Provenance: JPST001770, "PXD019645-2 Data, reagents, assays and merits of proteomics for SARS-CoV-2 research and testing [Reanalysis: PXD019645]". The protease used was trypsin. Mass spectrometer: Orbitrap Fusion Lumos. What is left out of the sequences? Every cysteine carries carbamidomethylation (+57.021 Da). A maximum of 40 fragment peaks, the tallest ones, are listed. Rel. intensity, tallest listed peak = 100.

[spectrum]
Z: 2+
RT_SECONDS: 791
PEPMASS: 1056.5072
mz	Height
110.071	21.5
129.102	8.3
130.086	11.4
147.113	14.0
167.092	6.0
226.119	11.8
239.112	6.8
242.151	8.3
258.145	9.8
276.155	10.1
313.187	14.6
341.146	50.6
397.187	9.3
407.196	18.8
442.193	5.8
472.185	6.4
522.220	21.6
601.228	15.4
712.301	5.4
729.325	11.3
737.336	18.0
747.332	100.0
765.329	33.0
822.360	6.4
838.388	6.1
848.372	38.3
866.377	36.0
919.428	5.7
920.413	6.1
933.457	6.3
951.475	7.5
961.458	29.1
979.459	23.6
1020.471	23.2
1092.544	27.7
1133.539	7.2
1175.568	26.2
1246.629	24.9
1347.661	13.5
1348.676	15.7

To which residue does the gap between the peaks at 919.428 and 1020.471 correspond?
Difference 101.043, in line with threonine (T) (residue mass 101.048).

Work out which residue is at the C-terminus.
Residue: lysine (K).

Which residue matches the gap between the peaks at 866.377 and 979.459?
A difference of 113.082 is observed; it matches leucine or isoleucine (L/I), residue mass 113.084.

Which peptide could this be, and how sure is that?
1. (pyro)-QWVSSGHTLLTATPQDMEK	99%

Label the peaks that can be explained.
H immonium 110.07
y1-H2O 129.10
y1-NH3 130.09
y1 147.11
internal PQ 226.12
internal HT 239.11
y2-H2O 258.15
y2 276.16
internal PQD 341.15
b3 397.19
y3 407.20
internal TPQD 442.19
internal PQDM 472.19
y4 522.22
internal PQDME 601.23
y6-H2O 729.33
a7 737.34
y6 747.33
b7 765.33
a8 838.39
y7 848.37
b8 866.38
y8 919.43
b9-H2O 961.46
b9 979.46
y9 1020.47
b10 1092.54
y10 1133.54
b11-H2O 1175.57
y11 1246.63